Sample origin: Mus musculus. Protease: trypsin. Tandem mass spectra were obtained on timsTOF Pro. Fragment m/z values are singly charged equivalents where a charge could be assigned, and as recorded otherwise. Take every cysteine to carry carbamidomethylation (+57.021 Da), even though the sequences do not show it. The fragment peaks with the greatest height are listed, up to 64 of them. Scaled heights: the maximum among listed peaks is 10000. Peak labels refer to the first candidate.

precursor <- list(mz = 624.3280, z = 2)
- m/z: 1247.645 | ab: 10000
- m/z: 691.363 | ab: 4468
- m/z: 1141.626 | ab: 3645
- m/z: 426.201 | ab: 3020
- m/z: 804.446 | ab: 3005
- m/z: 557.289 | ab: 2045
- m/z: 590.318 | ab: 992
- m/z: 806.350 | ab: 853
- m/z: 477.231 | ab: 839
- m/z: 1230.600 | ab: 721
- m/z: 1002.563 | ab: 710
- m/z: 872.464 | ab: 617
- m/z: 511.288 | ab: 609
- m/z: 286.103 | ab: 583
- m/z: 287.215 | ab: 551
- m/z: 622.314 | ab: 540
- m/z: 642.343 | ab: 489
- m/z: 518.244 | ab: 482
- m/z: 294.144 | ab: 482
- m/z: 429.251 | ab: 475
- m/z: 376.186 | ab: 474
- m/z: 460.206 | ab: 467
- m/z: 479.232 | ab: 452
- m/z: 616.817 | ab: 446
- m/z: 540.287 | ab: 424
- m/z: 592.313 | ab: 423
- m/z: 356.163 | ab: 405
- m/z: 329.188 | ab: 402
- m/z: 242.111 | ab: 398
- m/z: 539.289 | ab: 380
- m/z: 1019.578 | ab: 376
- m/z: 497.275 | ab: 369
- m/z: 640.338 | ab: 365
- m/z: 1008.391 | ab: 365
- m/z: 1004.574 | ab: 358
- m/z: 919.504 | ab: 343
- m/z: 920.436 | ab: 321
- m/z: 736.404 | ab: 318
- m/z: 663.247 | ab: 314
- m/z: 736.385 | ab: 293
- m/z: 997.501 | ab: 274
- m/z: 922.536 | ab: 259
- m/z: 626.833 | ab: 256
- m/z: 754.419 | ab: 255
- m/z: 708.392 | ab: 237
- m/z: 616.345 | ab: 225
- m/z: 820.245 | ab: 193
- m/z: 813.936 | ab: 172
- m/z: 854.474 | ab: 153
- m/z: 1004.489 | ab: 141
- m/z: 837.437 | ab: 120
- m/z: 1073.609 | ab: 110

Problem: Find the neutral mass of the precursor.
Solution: Evaluating 2 × (m/z − 1.00728) gives 1246.641 Da.

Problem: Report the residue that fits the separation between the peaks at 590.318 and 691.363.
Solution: A difference of 101.045 is observed; it matches threonine (T), residue mass 101.048.

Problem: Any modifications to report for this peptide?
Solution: Yes. To be listed: lactylation on K3.

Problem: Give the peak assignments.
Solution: 376.186 y3 +NDK | 477.231 y4 +T | 590.318 y5 +I | 691.363 y6 +T | 804.446 y7 +I | 1004.574 y8 +K[Lactyl] | 557.289 b4 | 872.464 b7 +TIT | 460.206 y4-17 | 426.201 b3-18 | 539.289 b4-18 | 640.338 b5-18 | 854.474 b7-18 | 1247.645 precursor

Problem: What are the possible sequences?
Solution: ENK[Lactyl]ITITNDK
Match confidence: 85%

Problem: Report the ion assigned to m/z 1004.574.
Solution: Peak m/z 1004.574 -> y8: the last 8 residues (KITITNDK), charge 1+.

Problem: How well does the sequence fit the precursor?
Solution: The m/z should be 624.3275 in theory, so the error is +0.8 ppm.

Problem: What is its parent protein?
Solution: Heat shock cognate 71 kDa protein (Hspa8, P63017), residues 498 to 507; it is shared, with other genes numbering 2.

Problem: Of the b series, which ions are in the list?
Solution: b4 and b7.